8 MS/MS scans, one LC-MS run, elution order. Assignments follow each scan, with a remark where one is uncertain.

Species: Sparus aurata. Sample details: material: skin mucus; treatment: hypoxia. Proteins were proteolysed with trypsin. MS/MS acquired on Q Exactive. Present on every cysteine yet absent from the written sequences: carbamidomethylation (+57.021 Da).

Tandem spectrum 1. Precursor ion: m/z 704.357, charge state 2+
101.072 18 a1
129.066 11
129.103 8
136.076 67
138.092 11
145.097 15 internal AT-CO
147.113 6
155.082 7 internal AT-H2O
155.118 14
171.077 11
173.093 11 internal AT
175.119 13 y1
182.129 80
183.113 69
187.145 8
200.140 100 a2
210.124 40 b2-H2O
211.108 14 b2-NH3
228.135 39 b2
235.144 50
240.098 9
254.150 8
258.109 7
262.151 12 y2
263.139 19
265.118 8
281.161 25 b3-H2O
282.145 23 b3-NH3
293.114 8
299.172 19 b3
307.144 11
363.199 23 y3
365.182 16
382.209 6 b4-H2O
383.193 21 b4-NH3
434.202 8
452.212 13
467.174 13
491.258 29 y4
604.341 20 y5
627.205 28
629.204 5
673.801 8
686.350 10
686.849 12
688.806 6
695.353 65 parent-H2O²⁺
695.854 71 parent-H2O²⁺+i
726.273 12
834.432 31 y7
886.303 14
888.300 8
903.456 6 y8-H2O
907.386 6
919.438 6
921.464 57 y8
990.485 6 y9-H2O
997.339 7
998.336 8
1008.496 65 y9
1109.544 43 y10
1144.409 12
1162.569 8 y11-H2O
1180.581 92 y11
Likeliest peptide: QVATSSETLQTSR
Certainty: very high, 99%
Also possible: nothing close

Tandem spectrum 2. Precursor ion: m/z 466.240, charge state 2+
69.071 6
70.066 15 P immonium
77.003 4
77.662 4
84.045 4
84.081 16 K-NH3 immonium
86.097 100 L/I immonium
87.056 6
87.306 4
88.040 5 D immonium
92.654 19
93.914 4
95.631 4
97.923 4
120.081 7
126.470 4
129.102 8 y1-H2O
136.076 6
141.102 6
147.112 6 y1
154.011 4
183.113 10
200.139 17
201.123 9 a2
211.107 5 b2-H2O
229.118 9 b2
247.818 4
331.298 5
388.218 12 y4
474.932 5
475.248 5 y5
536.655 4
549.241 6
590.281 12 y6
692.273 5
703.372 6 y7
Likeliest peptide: IDIDSPSGK
Certainty: very high, 99%
Also possible: nothing close

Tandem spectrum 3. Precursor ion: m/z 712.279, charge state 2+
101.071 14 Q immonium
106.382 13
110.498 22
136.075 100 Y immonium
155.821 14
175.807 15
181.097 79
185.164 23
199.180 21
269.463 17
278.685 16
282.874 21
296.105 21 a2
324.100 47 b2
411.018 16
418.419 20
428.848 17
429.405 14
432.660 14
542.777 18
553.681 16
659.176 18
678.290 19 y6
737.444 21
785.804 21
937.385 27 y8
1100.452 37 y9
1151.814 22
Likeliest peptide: YCYMQSEEDAK
Certainty: high, 90%
Also possible: nothing close

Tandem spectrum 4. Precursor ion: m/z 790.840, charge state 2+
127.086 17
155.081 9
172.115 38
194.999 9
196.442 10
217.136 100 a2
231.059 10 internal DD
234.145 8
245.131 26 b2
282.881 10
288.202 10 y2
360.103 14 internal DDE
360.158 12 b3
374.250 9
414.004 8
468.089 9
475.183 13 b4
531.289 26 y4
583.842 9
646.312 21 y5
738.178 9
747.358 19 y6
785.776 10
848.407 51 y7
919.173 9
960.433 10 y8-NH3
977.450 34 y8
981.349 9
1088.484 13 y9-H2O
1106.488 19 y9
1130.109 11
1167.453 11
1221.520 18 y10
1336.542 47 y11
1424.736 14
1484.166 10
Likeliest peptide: MLDDEETTDNELR
Certainty: very high, 99%
Also possible: nothing close

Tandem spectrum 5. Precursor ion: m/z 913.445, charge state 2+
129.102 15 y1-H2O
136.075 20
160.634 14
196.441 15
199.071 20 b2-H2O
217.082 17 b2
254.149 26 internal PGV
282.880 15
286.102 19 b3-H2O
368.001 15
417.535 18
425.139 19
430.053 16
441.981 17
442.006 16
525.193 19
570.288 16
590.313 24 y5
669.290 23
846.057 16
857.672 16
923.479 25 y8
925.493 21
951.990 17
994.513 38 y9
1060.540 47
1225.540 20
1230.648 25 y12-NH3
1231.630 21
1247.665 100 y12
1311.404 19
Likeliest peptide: DTSSSTPGVAFSVDNTIK
Certainty: high, 90%
Also possible: nothing close

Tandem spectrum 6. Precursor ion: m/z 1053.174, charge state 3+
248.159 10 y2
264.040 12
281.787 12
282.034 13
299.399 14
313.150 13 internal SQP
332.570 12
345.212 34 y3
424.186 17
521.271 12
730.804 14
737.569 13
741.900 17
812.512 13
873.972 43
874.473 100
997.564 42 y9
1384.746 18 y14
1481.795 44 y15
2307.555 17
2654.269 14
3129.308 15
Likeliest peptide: QNSSTDDLLSSSPESQPGGTTAPTNVLQPTK
Certainty: low, 60%
Also possible: other, low, 40%

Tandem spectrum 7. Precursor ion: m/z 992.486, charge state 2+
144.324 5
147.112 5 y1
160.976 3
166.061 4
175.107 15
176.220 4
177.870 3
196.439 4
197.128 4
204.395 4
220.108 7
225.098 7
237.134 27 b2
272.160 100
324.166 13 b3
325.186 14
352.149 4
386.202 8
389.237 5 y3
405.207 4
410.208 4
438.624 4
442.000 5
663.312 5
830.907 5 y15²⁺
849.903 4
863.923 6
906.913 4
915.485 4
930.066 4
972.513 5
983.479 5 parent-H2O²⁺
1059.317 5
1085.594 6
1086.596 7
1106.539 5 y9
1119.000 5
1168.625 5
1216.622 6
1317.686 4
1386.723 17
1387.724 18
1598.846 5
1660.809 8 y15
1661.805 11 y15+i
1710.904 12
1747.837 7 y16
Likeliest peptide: VHSPSGALEECVVTELEK
Certainty: high, 90%
Also possible: nothing close

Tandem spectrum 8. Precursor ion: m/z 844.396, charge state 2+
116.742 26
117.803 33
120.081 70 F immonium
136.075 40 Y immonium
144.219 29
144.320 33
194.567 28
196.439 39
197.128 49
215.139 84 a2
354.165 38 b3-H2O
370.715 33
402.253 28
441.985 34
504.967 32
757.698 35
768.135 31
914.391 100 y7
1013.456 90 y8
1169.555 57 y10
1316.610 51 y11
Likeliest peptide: ELEFGVVYSCLEDK
Certainty: high, 90%
Also possible: nothing close